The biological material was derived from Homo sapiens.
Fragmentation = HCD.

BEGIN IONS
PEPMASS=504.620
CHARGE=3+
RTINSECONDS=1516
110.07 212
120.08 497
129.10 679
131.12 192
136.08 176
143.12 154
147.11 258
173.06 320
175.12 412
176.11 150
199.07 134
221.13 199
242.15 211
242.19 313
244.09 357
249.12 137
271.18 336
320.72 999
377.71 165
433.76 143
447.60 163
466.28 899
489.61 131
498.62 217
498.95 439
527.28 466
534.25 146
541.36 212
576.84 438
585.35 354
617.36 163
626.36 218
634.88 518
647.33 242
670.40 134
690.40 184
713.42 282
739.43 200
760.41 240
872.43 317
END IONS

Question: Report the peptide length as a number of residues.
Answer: Length: 13 residues.

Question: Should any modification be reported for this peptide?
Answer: Yes, it is modified: deamidation on N1.

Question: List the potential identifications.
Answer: N[Deamidated]GAVFRPEVPLRR, probability 0.99

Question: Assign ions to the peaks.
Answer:
imm. F: 120.08
b2: 173.06
y1: 175.12
b3: 244.09
y4(2+): 271.18
y5(2+): 320.72
y7(2+): 433.76
y12(3+): 466.28
parent-H2O(3+): 498.62
parent-NH3(3+): 498.95
y4: 541.36
y9-NH3(2+): 576.84
y9(2+): 585.35
y10-NH3(2+): 626.36
y10(2+): 634.88
y11(2+): 670.40
y12-NH3(2+): 690.40
b8: 872.43